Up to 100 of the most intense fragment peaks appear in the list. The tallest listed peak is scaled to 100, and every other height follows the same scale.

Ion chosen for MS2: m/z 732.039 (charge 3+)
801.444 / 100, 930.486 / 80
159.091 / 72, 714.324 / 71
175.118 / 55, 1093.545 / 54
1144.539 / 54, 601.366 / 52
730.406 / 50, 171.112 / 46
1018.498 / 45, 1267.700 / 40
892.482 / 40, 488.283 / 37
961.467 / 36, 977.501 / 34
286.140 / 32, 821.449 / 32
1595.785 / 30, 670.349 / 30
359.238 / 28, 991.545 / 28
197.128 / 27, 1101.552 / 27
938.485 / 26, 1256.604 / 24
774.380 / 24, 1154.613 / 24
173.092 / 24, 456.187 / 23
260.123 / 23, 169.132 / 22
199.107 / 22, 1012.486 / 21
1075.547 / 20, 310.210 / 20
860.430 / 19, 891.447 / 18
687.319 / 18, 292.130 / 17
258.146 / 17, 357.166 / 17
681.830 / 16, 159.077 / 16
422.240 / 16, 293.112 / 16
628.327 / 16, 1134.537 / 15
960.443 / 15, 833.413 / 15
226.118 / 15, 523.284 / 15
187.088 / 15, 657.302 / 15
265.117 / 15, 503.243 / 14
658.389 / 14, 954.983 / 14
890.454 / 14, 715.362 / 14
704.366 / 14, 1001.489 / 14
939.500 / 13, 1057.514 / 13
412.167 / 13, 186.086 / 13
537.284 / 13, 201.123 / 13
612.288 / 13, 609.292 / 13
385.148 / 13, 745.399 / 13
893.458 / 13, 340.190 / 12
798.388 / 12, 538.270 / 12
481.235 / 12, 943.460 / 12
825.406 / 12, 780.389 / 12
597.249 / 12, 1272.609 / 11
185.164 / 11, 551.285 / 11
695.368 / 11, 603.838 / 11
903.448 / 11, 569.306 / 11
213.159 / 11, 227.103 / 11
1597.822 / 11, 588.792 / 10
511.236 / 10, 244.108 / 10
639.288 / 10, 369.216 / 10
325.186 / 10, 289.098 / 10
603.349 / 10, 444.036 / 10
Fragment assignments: 175.118: y1 +R, 359.238: y3 +AI, 488.283: y4 +E, 601.366: y5 +I, 730.406: y6 +E, 801.444: y7 +A, 930.486: y8 +E, 1093.545: y9 +Y, 1256.604: y10 +Y, 1595.785: y13 +PEL, 798.388: y13^2, 954.983: y16^2 +ANK, 1012.486: y17^2 +D, 171.112: b1 +[Carbamidomethyl]-L, 286.140: b2 +D, 825.406: b7, 938.485: b8 +L, 1101.552: b9 +Y, 551.285: b9^2, 1075.547: y9-H2O, 538.270: y9-H2O^2, 1001.489: b17-H2O^2, 258.146: a2
First choice: [Carbamidomethyl]-LDANKPELYYEAEIEAIR (0.85)
Mods: carbamidomethylation on the N-terminus; Chemical formula: C98H152N24O33; Monoisotopic mass: 2193.0954 Da; Matched intensity: 35%; Bond coverage: 13 of 17; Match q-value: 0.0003

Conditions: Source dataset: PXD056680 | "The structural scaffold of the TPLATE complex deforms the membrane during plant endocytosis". This one is from Arabidopsis thaliana. Peptides were generated by digestion with trypsin.